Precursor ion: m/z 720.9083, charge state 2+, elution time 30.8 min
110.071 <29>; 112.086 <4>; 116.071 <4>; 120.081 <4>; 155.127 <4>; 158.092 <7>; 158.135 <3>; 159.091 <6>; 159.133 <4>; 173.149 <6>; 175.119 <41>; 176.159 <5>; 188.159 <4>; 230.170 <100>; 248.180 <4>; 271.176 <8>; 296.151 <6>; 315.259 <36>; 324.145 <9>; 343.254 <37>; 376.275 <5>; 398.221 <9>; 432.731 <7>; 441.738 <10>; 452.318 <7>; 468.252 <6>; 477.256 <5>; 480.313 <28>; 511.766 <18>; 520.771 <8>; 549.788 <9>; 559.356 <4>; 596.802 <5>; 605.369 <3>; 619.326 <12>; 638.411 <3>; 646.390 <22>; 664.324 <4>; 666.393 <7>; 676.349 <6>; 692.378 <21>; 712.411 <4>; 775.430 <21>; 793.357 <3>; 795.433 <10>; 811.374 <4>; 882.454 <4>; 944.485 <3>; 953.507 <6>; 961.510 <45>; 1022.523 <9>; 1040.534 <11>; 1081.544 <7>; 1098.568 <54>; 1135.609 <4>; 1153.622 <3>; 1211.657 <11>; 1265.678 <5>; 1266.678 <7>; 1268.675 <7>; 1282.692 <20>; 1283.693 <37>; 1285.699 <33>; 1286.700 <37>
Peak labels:
m/z 175.119: y1
m/z 559.356: y5
m/z 646.390: y6
m/z 775.430: y7
m/z 961.510: y8
m/z 1098.568: y9
m/z 549.788: y9^2+
m/z 343.254: b1
m/z 480.313: b2
m/z 666.393: b3
m/z 795.433: b4
m/z 441.738: b5^2+
m/z 953.507: b6
m/z 477.256: b6^2+
m/z 1040.534: b7
m/z 520.771: b7^2+
m/z 1153.622: b8
m/z 158.092: y1-NH3
m/z 271.176: y2-NH3
m/z 944.485: y8-NH3
m/z 1081.544: y9-NH3
m/z 432.731: b5-H2O^2+
m/z 468.252: b6-H2O^2+
m/z 1022.523: b7-H2O
m/z 511.766: b7-H2O^2+
m/z 1135.609: b8-H2O
m/z 315.259: a1
m/z 452.318: a2
m/z 296.151: internal HW-CO
m/z 324.145: internal HW
m/z 110.071: H immonium
m/z 112.086: R-NH3 immonium
m/z 159.091: W immonium
m/z 230.170: tag ion
Candidates, best first:
- (tmt)-IHWESASLLR [confident, 99%]
Mods: a TMT 6/10/11-plex tag on the N-terminus | Molecular formula: C63[13C]4H106N17[15N]O17 | Matched intensity: 68% | From protein: Complement C3 (C3, P01024) | Taxon: Homo sapiens | Observed mass: 1439.802 Da | Residues the ladder does not order: none

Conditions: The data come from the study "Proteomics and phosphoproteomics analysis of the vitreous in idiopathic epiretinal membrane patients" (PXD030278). Sample species: Homo sapiens. Protein digestion was performed with trypsin. Instrument: Orbitrap Exploris 480; fragmentation: HCD.